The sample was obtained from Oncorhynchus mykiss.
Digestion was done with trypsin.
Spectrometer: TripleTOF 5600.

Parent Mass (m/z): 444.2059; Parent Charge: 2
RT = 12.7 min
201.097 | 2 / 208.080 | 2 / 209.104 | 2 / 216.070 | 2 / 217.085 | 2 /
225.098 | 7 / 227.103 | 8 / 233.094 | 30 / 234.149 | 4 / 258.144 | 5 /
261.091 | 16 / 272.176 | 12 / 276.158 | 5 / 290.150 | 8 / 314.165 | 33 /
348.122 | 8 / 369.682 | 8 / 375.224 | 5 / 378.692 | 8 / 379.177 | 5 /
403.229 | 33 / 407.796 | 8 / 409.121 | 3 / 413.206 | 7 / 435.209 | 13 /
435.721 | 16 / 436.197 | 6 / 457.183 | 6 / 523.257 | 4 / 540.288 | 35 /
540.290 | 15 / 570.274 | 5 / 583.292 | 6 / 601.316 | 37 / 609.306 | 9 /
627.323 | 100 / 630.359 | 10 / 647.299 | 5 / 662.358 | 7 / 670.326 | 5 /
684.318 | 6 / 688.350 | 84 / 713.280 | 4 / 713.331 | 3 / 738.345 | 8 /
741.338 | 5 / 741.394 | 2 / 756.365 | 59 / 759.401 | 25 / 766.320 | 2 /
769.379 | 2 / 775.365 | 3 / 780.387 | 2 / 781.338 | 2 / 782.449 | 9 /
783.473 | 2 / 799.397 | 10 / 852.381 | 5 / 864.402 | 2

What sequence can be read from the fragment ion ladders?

The precursor at m/z 444.2059 with charge 2+ has a neutral mass of 886.397 Da.

y series, C-terminal end first, starting from the mass of water plus a proton (19.018):
y2 290.150: +271.132 = a mass that would fit D + R
y3 403.229: +113.079 = L/I
y4 540.290: +137.061 = H
y5 627.323: +87.033 = S
y6 756.365: +129.042 = E
Remaining mass between the last y ion and MH+: 131.04 = M

Take a proton (1.007) as the start and read the b series from the N-terminus:
b2 261.091: +260.084 = a mass that would fit E + M
b3 348.122: +87.031 = S

These steps get as far as MESHL[271.132 Da], leaving the gaps open. L = Leu or Ile.

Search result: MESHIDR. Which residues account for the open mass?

271.132 Da is DR, whose residues add up to 271.128.
Whole peptide: calculated 886.397 Da, measured 886.397.

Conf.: 99%
Annotated peaks: y2 (290.150); y3 (403.229); y4 (540.290); y5 (627.323); y5++ (314.165); y6 (756.365); b2 (261.091); b3 (348.122); y4-NH3 (523.257); y5-H2O (609.306); y6-H2O++ (369.682); a2 (233.094); internal SH (225.098)